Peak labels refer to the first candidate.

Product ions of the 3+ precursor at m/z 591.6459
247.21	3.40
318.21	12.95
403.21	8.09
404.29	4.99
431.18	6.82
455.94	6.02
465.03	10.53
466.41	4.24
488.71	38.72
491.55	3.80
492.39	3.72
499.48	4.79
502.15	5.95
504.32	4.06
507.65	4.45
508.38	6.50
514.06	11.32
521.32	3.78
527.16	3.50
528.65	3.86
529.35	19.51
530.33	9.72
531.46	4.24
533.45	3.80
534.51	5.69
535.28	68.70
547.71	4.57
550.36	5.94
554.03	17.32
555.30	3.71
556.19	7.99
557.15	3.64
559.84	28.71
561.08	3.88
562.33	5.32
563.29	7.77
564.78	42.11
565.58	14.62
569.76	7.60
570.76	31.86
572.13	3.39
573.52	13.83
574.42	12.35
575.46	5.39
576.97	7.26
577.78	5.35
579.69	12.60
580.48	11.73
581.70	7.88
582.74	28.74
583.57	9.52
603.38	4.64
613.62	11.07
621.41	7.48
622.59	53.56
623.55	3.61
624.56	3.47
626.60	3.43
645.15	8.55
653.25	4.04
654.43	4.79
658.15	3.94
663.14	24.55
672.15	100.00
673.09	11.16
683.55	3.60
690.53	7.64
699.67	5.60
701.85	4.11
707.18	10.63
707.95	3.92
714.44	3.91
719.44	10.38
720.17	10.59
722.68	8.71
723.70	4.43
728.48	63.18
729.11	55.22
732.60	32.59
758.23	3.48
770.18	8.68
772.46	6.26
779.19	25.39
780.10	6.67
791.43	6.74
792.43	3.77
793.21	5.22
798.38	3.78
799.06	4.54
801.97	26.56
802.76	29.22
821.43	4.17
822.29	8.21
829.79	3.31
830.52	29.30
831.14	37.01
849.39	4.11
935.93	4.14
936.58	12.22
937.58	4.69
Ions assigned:
| m/z | ion |
|---|---|
| 318.21 | b3 |
| 403.21 | a4 |
| 431.18 | b4 |
| 465.03 | y8++ |
| 504.32 | y4 |
| 535.28 | y14+++ |
| 564.78 | y10++ |
| 603.38 | y5 |
| 622.59 | y11++ |
| 645.15 | b6 |
| 672.15 | y12++ |
| 728.48 | y13++ |
| 791.43 | y7 |
| 792.43 | y7 13C |
| 801.97 | y14++ |
| 830.52 | y15++ |
Proposed sequence: LGM[Oxidation]IVDLSHTSVQTQK 99%
Modified residues: oxidation on M3 | Molecular formula: C75H129N21O26S | Monoisotopic mass: 1771.9138 Da | Explained intensity: 35% | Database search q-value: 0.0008 | Order not shown by the fragments: L7-S8, T10-S11, Q13-K16

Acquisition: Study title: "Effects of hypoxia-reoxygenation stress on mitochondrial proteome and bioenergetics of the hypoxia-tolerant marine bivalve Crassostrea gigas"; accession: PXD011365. Sample species: Magallana gigas. Recorded for this sample: material: gill mitochondria. The digest was prepared with trypsin. MS2 fragmentation method: CID. Fragment m/z values are accurate only to about 0.5.